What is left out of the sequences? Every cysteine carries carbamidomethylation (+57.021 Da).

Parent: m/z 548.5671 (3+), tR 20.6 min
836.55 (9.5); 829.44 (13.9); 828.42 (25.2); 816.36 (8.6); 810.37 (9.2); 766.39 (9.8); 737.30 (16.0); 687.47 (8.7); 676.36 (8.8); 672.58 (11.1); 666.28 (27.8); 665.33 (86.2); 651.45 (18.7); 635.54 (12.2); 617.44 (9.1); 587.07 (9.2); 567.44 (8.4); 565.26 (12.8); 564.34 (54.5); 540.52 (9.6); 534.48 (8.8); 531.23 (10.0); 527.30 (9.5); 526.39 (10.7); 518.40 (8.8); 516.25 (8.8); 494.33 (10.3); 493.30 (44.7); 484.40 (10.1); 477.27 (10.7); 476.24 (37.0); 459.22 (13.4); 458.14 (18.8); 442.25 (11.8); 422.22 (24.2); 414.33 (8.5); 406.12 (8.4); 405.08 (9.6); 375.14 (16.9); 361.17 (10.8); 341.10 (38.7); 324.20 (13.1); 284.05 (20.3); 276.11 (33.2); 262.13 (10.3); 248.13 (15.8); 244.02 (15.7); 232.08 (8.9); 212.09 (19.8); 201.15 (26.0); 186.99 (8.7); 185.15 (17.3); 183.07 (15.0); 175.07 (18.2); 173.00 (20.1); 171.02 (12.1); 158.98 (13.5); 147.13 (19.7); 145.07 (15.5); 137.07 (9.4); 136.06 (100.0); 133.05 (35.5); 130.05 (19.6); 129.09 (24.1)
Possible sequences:
1. DCVTPNEYTAACSR: 99%
PTMs: only the fixed ones
Elemental formula: C65H102N20O26S2
Calculated mass: 1642.6716 Da
Precursor mass error: +4.8 ppm
Backbone bonds with an ion: 10 of 13
Taxon: Sus scrofa
Order not fixed by the main ion series: D1-C2, P5-E7
Assignments: 136.06 imm. Y, 175.07 y1+, 248.13 a2+, 262.13 y2+, 276.11 b2+, 375.14 b3+, 422.22 y3+, 476.24 b4+, 477.27 b4+ iso1, 493.30 y4+, 494.33 y4+ iso1, 564.34 y5+, 565.26 y5+ iso1, 635.54 y11++, 665.33 y6+, 666.28 y6+ iso1, 816.36 b7+, 828.42 y7+, 829.44 y7+ iso1

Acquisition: organism=Sus scrofa domesticus. Sample conditions: strain: Yorkshire; material: seminal plasma extracellular vesicles; extract: ultracentrifugation-isolated vesicles, urea lysis, FASP trypsin digest. The proteins were cleaved with trypsin. MS2 spectra: HCD, acquired on Orbitrap Fusion. Fragment tolerance: 0.5 m/z.